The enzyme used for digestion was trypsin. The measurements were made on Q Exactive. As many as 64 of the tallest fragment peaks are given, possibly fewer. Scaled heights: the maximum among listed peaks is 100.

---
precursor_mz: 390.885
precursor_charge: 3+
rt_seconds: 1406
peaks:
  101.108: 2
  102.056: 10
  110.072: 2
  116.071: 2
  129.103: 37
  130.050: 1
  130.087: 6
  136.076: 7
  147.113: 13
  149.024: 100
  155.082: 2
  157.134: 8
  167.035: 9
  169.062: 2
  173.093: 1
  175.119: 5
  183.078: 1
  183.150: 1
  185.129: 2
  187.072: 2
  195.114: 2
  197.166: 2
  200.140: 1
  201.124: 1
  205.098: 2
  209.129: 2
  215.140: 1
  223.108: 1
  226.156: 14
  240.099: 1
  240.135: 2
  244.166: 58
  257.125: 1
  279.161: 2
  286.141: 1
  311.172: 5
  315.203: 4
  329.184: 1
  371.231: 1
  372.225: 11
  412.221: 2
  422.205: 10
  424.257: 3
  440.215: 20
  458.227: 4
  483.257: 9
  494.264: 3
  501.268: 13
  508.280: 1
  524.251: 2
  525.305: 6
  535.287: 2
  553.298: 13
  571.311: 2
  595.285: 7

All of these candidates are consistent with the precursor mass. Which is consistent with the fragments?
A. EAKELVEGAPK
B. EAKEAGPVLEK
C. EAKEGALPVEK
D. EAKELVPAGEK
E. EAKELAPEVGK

It's A: EAKELVEGAPK. Matched b and y fragment ions: 8 for A, 3 for B, 3 for C, 5 for D and 4 for E.

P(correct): 99%
Fragment assignments: 101.108: immonium K | 102.056: a1 | 129.103: y1-H2O | 130.087: y1-NH3 | 147.113: y1 | 169.062: internal EG-H2O | 173.093: a2 | 183.078: b2-H2O | 187.072: internal EG | 200.140: internal AK | 226.156: y2-H2O | 244.166: y2 | 286.141: internal VEG | 311.172: b3-H2O | 315.203: y3 | 329.184: b3 | 371.231: internal KEL | 372.225: y4 | 440.215: b4-H2O | 458.227: b4 | 483.257: y5-H2O | 501.268: y5 | 553.298: b5-H2O | 571.311: b5